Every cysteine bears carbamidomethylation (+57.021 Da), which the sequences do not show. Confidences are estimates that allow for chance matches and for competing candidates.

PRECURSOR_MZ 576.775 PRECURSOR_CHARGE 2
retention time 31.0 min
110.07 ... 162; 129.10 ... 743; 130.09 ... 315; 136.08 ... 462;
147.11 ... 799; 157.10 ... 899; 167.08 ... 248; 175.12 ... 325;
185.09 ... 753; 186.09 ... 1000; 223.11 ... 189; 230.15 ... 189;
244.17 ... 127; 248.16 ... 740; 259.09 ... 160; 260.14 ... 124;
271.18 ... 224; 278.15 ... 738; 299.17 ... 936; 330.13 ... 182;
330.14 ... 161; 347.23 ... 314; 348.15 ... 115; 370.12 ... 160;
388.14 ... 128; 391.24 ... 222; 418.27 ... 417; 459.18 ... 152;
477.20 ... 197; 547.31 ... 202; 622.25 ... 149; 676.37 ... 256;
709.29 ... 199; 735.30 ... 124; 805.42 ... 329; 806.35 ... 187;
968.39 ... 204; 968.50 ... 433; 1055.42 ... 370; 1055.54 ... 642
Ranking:
* PSYQ(deam)EEAVTK (prob. 0.99)
Modifications: deamidation on Q4
Calculated mass: 1151.5346 Da
Matched intensity: 50%
Protein match: Tripeptidyl-peptidase 1 (TPP1, O14773)
Protein positions: 419-428
Organism: Homo sapiens
Neutral mass: 1151.535 Da
Order not shown by the fragments: P1-S2
Marked peaks:
110.07 ... 162 "?"; 129.10 ... 743 "y1-H2O"; 130.09 ... 315 "y1-NH3"; 136.08 ... 462 "immonium Y";
147.11 ... 799 "y1"; 157.10 ... 899 "a2"; 167.08 ... 248 "b2-H2O"; 175.12 ... 325 "?";
185.09 ... 753 "b2"; 186.09 ... 1000 "?"; 223.11 ... 189 "?"; 230.15 ... 189 "y2-H2O";
244.17 ... 127 "?"; 248.16 ... 740 "y2"; 259.09 ... 160 "internal Q(deam)E"; 260.14 ... 124 "?";
271.18 ... 224 "?"; 278.15 ... 738 "?"; 299.17 ... 936 "?"; 330.13 ... 182 "internal EEA";
330.14 ... 161 "b3-H2O"; 347.23 ... 314 "y3"; 348.15 ... 115 "b3"; 370.12 ... 160 "internal Q(deam)EE-H2O";
388.14 ... 128 "internal Q(deam)EE"; 391.24 ... 222 "?"; 418.27 ... 417 "y4"; 459.18 ... 152 "?";
477.20 ... 197 "b4"; 547.31 ... 202 "y5"; 622.25 ... 149 "?"; 676.37 ... 256 "?";
709.29 ... 199 "?"; 735.30 ... 124 "?"; 805.42 ... 329 "?"; 806.35 ... 187 "?";
968.39 ... 204 "?"; 968.50 ... 433 "?"; 1055.42 ... 370 "?"; 1055.54 ... 642 "?"

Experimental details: Source organism: Homo sapiens. Recorded for this sample: clinical group: histologically normal; time: adult; material: adrenal gland; extract: SDS-PAGE gel protein fractionation; method: gel fractionation, LTQ Orbitrap Elite; fraction: 15. Proteolysis was carried out with trypsin. Fragment ions were generated by HCD.